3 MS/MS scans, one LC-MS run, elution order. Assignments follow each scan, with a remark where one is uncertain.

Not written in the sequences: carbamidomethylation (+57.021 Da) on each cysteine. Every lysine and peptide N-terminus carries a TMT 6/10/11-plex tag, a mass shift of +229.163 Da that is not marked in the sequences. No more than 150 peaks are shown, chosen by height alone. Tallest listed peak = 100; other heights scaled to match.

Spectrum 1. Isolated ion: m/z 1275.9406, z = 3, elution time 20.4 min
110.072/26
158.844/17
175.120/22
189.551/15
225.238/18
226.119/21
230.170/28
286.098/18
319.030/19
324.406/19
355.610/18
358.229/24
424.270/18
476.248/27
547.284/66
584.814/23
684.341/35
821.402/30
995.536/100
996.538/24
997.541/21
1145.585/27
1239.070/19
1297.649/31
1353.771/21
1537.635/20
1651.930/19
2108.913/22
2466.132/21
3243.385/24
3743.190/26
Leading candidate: QTPERPTEEPGPQEEEGETAGEAPQVHHAATER isolated at M+2
Probability correct: 90%
Mods: only the fixed ones | Bonds covered: 9 of 32
Annotation: 110.072 [Imm-H], 175.120 [y1+], 226.119 [int PQ], 230.170 [whole tag], 358.229 [b1+], 476.248 [y4+], 547.284 [y5+], 584.814 [b8++], 684.341 [y6+], 821.402 [y7+], 1145.585 [y10+], 1297.649 [b9+]

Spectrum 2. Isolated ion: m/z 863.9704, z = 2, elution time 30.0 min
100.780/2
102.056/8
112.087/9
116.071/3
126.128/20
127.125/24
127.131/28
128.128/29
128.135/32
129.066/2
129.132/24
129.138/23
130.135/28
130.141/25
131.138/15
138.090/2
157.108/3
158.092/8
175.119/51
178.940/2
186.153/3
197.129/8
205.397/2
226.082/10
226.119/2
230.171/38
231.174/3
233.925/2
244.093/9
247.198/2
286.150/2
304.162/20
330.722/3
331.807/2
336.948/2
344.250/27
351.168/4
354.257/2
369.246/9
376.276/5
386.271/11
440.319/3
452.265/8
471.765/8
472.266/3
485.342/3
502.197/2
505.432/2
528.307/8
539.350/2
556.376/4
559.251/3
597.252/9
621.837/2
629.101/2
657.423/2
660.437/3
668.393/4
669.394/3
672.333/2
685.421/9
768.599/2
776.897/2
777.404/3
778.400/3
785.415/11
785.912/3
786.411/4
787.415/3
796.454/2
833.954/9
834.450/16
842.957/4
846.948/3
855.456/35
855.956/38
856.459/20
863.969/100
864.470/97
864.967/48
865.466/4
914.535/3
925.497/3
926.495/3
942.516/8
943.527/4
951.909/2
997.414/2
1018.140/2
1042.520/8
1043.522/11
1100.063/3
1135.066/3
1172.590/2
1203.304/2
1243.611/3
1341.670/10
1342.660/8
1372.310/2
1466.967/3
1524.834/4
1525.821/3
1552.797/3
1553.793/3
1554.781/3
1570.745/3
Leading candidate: RVAEQELLD[-18.0106]ASER
Probability correct: 65%
Close rivals: RVAEQELLDASE[-18.0106]R [10%]; RVAEQELLDAS[-18.0106]ER [10%]
Localization is not certain.
Annotation for the leading candidate: 102.056 [Imm-E], 112.087 [Imm-R-NH3], 126.128 [tag reporter], 127.125 [tag reporter], 127.131 [tag reporter], 128.128 [tag reporter], 128.135 [tag reporter], 129.132 [tag reporter], 129.138 [tag reporter], 130.135 [tag reporter], 130.141 [tag reporter], 131.138 [tag reporter], 157.108 [y1-H2O+], 158.092 [y1-NH3+], 175.119 [y1+], 230.171 [whole tag], 231.174 [whole tag M+1], 286.150 [y2-H2O+], 304.162 [y2+], 386.271 [b1+], 471.765 [b6++], 472.266 [b6++ M+1], 485.342 [b2+], 528.307 [b7++], 539.350 [b3-NH3+], 556.376 [b3+], 559.251 [y5+], 657.423 [a4+], 668.393 [b4-NH3+], 669.394 [b4-NH3+ M+1], 672.333 [y6+], 685.421 [b4+], 785.415 [y7+], 796.454 [b5-NH3+], 855.456 [parent-NH3++], 855.956 [parent-NH3++ M+1], 856.459 [parent-NH3++ M+2], 863.969 [parent++], 864.470 [parent++ M+1], 864.967 [parent++ M+2], 865.466 [parent++ M+3], 925.497 [b6-NH3+], 926.495 [b6-NH3+ M+1], 942.516 [b6+], 943.527 [b6+ M+1], 1042.520 [y9+], 1341.670 [y12+]

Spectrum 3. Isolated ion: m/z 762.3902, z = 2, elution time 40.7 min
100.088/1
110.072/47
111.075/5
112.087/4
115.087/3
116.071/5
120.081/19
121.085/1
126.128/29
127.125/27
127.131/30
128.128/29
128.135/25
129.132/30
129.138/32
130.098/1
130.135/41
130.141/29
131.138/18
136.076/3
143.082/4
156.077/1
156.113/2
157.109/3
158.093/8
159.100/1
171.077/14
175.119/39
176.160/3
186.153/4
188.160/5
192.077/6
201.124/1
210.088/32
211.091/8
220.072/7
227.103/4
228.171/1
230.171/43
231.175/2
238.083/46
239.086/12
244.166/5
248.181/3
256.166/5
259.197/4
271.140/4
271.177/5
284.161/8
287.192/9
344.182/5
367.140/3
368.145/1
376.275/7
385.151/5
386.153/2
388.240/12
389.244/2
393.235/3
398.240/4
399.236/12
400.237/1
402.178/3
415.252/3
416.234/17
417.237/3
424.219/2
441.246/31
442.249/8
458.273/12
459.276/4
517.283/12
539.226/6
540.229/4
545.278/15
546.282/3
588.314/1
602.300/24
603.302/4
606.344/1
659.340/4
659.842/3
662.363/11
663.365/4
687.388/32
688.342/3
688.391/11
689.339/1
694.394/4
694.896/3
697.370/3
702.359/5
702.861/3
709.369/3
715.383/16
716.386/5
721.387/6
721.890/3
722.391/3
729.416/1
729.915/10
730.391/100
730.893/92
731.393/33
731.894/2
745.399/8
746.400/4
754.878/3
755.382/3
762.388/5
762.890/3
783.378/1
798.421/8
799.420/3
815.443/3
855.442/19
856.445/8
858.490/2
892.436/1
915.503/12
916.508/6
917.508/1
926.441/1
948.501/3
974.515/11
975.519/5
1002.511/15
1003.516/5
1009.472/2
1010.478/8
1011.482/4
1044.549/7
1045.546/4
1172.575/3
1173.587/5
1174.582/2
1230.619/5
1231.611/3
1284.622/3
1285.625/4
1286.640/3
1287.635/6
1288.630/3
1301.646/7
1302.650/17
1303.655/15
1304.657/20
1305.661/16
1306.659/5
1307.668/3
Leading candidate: GEEGIM[+15.9949]GFP[+15.9949]GIR
Probability correct: 75%
Annotation: 112.087 [Imm-R-NH3], 120.081 [Imm-F], 121.085 [Imm-F M+1], 126.128 [tag reporter], 127.125 [tag reporter], 127.131 [tag reporter], 128.128 [tag reporter], 128.135 [tag reporter], 129.132 [tag reporter], 129.138 [tag reporter], 130.135 [tag reporter], 130.141 [tag reporter], 131.138 [tag reporter], 157.109 [y1-H2O+], 158.093 [y1-NH3+], 175.119 [y1+], 230.171 [whole tag], 231.175 [whole tag M+1], 259.197 [a1+], 271.177 [y2-NH3+], 284.161 [int P[+15.9949]GI], 287.192 [b1+], 388.240 [a2+], 389.244 [a2+ M+1], 416.234 [b2+], 417.237 [b2+ M+1], 441.246 [y4-NH3+], 442.249 [y4-NH3+ M+1], 458.273 [y4+], 459.276 [y4+ M+1], 517.283 [a3+], 545.278 [b3+], 546.282 [b3+ M+1], 588.314 [y5-NH3+], 602.300 [b4+], 603.302 [b4+ M+1], 662.363 [y6+], 663.365 [y6+ M+1], 687.388 [a5+], 688.391 [a5+ M+1], 697.370 [b5-H2O+], 715.383 [b5+], 716.386 [b5+ M+1], 730.391 [parent-CH4SO++], 730.893 [parent-CH4SO++ M+1], 731.393 [parent-CH4SO++ M+2], 731.894 [parent-CH4SO++ M+3], 745.399 [y7-CH4SO+], 746.400 [y7-CH4SO+ M+1], 762.388 [parent++], 762.890 [parent++ M+1], 798.421 [b6-CH4SO+], 799.420 [b6-CH4SO+ M+1], 855.442 [b7-CH4SO+], 856.445 [b7-CH4SO+ M+1], 858.490 [y8-CH4SO+], 915.503 [y9-CH4SO+], 916.508 [y9-CH4SO+ M+1], 917.508 [y9-CH4SO+ M+2], 1002.511 [b8-CH4SO+], 1003.516 [b8-CH4SO+ M+1], 1044.549 [y10-CH4SO+], 1045.546 [y10-CH4SO+ M+1], 1172.575 [b10-CH4SO+], 1173.587 [y11-CH4SO+], 1174.582 [y11-CH4SO+ M+1]

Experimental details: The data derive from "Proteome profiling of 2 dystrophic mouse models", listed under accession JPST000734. Taxonomy: Mus musculus. For digestion, trypsin was used. Peptides were fragmented with HCD and the spectra were recorded on Q Exactive.